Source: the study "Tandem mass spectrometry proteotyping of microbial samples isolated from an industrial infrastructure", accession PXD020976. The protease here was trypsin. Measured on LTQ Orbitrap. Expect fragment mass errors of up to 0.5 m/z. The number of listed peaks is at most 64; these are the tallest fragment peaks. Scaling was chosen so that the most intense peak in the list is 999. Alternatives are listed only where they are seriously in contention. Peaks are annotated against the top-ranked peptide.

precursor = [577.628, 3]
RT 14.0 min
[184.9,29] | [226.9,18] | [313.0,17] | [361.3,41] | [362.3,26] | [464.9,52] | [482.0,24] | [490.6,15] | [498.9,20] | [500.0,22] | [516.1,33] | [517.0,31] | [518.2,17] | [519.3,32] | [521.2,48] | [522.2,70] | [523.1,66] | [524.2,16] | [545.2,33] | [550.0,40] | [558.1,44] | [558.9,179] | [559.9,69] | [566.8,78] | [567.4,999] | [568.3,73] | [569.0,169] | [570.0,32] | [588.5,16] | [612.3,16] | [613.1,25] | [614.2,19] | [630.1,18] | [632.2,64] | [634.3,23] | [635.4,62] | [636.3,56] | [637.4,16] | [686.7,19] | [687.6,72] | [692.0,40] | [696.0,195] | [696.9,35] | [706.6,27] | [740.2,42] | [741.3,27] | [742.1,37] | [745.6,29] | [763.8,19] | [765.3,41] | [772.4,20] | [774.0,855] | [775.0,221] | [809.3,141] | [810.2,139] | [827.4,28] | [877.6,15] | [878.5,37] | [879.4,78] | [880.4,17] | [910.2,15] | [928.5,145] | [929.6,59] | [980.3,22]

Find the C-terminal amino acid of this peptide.
Lysine (K)

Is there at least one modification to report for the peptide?
No, nothing to report.

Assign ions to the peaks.
696.0 = y12++ | 745.6 = y13++ +V | 774.0 = y14++ +G | 809.3 = y15++ +A | 928.5 = b9 | 929.6 = b9 isotope

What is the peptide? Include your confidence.
IAGVQSGEWEIDKGNK (0.99)

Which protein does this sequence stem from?
Substrate-binding domain-containing protein (GJQ57_14035, A0A7X2HNL9, Ralstonia pickettii), residues 199 to 214 (shared; other genes: 2).